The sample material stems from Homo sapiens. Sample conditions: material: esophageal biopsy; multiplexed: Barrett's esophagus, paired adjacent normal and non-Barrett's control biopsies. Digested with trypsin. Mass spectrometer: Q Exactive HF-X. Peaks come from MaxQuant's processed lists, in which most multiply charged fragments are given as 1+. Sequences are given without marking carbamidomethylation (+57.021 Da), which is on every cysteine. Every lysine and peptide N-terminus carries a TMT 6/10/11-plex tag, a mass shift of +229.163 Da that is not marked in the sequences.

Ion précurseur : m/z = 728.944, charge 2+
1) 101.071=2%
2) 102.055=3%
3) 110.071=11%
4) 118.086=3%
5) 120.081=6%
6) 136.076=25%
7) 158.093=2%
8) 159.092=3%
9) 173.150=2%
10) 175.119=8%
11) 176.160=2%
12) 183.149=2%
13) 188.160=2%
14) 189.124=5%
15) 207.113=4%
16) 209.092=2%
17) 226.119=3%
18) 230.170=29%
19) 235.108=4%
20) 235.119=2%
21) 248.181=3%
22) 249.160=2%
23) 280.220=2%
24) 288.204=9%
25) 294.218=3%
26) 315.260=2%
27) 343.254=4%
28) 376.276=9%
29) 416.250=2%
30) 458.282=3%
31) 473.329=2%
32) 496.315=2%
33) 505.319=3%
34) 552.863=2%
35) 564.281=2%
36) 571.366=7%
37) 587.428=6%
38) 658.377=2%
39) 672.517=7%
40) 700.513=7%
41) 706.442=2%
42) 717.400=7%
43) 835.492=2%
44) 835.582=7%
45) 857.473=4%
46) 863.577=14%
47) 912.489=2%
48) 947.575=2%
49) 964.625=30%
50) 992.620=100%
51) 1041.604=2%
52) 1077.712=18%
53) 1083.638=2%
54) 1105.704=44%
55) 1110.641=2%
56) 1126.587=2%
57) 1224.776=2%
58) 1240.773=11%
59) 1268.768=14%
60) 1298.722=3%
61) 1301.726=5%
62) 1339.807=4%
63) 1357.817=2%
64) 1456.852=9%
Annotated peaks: imm(E) at 102.055; y1 at 118.086; imm(Y) at 136.076; y2 at 189.124; internal-YA-CO at 207.113; whole tag at 230.170; internal-YA at 235.108; b1 at 587.428; a2 at 672.517; b2 at 700.513; a3 at 835.582; b3 at 863.577; a4 at 964.625; b4 at 992.620; a5 at 1077.712; b5 at 1105.704; a6 at 1240.773; b6 at 1268.768; b7 at 1339.807
Candidate: KIYELYAV [0.99]
Modified residues: only the fixed ones
Theoretical neutral mass: 1455.8743 Da
Backbone bonds with an ion: 7 of 7
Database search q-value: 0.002
Order not shown by the fragments: none